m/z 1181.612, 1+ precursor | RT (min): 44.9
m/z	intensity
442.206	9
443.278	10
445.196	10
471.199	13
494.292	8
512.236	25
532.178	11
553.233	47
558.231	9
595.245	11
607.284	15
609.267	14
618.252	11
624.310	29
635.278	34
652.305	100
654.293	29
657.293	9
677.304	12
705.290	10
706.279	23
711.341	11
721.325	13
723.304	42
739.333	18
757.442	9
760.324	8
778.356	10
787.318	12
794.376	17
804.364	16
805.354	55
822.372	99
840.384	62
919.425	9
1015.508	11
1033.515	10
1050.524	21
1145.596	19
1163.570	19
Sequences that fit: {"FYNQVSTPLL": "99%"}
Modifications: none
Elemental formula: C56H84N12O16
Bonds covered: 6 of 9
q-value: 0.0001
From protein: Inter-alpha-trypsin inhibitor heavy chain H2 (ITIH2, P19823)
Protein's organism: Homo sapiens
Observed mass: 1180.605 Da
Order not shown by the fragments: F1-N3, P8-L9
Ions assigned: 443.278 y4, 553.233 b4, 624.310 a5, 635.278 b5-17, 652.305 b5, 711.341 a6, 721.325 b6-18, 739.333 b6, 757.442 y7, 822.372 b7-18, 840.384 b7, 919.425 b8-18, 1033.515 b9-17, 1050.524 b9, 1163.570 parent-18

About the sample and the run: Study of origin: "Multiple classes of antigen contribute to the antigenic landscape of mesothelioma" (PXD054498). Sample origin: Homo sapiens. The sample: material: pleural effusion cells; clinical group: epithelioid malignant pleural mesothelioma; extract: HLA class I peptides (W6/32 immunoprecipitation). There was no protease digestion in this experiment. For these measurements the instrument was Bruker Daltonics timsTOF series.